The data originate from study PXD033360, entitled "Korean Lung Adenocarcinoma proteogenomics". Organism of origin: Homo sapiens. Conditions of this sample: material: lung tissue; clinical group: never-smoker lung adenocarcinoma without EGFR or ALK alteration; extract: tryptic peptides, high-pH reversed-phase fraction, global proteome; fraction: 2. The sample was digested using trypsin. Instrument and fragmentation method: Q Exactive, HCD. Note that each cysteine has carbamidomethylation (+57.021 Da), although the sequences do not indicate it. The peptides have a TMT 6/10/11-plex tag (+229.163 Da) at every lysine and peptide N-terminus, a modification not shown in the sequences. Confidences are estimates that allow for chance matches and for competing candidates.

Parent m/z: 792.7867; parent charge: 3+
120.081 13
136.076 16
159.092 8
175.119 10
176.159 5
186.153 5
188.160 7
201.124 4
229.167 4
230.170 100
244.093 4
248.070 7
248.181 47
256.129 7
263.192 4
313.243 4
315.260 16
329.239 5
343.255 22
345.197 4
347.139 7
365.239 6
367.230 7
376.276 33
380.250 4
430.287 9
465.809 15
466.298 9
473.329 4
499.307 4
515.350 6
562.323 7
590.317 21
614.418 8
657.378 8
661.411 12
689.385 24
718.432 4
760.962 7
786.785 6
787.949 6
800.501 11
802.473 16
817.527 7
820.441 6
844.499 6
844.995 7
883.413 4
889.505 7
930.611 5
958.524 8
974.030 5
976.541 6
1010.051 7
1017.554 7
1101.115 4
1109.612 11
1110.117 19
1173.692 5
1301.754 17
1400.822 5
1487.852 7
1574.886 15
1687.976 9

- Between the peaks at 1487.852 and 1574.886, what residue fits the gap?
  The spacing comes out at 87.034. That corresponds to serine (S), residue mass 87.032.

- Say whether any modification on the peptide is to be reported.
  Modifications to report: none.

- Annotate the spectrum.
    376.276 y(1)
  817.527 y(4)
  930.611 y(5)
  465.809 y(5)^2
  1173.692 y(7)
  1301.754 y(9)
  1400.822 y(10)
  1487.852 y(11)
  1574.886 y(12)
  787.949 y(12)^2
  1687.976 y(13)
  844.499 y(13)^2
  974.030 y(15)^2
  1017.554 y(16)^2
  343.255 b(1)
  430.287 b(2)
  590.317 b(3)
  689.385 b(4)
  802.473 b(5)
  889.505 b(6)
  976.541 b(7)
  515.350 y(2)-NH3
  614.418 y(3)-NH3
  800.501 y(4)-NH3
  958.524 b(7)-H2O
  315.260 a(1)
  562.323 a(3)
  786.785 parent-H2O^3
  201.124 int(IS)
  244.093 int(NE)
  248.070 int(SC)
  347.139 int(SCV)
  159.092 imm(W)
  230.170 intact tag
  844.995 y(13)^2 isotope

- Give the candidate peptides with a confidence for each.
  LSCVISSVGANEIWVRK (confident)

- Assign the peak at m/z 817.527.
  The ion y(4) accounts for m/z 817.527: the last 4 residues (WVRK), charge 1+.

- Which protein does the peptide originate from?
  Sin3 histone deacetylase corepressor complex component SDS3 (SUDS3, Q9H7L9), residues 285 to 301.

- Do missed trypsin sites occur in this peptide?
  The number of missed sites is 1: after R16.